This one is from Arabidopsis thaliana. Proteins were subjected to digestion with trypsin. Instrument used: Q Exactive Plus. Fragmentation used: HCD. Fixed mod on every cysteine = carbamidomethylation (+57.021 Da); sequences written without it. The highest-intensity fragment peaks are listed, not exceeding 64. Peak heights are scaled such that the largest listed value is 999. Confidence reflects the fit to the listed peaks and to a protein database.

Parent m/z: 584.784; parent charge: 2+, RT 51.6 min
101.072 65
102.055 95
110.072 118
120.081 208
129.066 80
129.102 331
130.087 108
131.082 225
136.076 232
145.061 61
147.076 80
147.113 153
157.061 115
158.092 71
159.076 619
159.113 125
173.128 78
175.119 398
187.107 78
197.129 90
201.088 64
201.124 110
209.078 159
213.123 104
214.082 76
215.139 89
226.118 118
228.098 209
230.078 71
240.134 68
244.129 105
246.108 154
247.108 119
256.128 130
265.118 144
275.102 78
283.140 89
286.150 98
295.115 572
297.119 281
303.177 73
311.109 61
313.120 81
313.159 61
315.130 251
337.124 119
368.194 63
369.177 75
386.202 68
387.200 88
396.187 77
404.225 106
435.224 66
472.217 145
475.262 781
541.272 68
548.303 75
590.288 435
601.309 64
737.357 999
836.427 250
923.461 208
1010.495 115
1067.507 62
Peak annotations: 101.072 -> imm(Q); 120.081 -> imm(F); 131.082 -> a2; 145.061 -> internal GS; 158.092 -> y1-NH3; 159.076 -> b2; 159.113 -> internal SV-CO; 175.119 -> y1; 187.107 -> internal SV; 228.098 -> b3-H2O; 246.108 -> b3; 286.150 -> y2-NH3; 303.177 -> y2; 315.130 -> b4-H2O; 387.200 -> y3-NH3; 404.225 -> y3; 475.262 -> y4; 590.288 -> y5; 737.357 -> y6; 836.427 -> y7; 923.461 -> y8; 1010.495 -> y9; 1067.507 -> y10
ID: TGSSVFDATQR (confident, 99%)
PTMs: none; Theoretical neutral mass: 1167.5520 Da; Matched intensity: 54%; Bonds covered: 10 of 10; Neutral mass: 1167.553 Da; Specificity: one end was not made by the enzyme; Order not shown by the fragments: none